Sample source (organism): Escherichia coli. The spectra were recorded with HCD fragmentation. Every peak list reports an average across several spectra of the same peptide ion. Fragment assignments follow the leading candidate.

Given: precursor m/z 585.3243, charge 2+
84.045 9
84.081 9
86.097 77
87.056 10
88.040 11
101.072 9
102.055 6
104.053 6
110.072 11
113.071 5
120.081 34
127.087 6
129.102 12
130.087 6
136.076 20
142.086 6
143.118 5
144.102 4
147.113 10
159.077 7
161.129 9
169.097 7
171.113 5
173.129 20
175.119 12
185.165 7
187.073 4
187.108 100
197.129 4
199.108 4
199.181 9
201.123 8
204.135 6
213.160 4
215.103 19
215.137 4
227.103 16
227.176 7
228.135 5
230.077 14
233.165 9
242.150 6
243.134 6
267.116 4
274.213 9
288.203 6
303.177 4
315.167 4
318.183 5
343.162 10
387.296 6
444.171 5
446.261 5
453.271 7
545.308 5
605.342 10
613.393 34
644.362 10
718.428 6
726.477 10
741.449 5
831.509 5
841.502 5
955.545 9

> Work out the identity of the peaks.
147.113: y1 +K, 274.213: y2 +L(+14.02), 387.296: y3 +L, 613.393: y5 +PE, 726.477: y6 +L, 841.502: y7 +D, 955.545: y8 +N, 215.103: b2 +DV, 444.171: b4 +ND, 129.102: y1-18, 130.087: y1-17, 88.040: a1, 187.108: a2, 199.108: internal PE-28, 215.137: internal EL-28, 227.103: internal PE, 230.077: internal ND, 243.134: internal EL, 343.162: internal NDL, 453.271: internal LPEL, 84.045: imm E-18, 84.081: imm K-17, 86.097: imm L/I, 87.056: imm N, 102.055: imm E

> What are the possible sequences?
DVNDLPELL(+14.02)K 99%

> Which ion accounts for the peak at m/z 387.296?
m/z 387.296 is assigned as y3, that is, the last 3 residues (LLK), charge 1+.

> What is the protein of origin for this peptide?
Inorganic pyrophosphatase (ppa, P0A7A9), residues 123 to 132.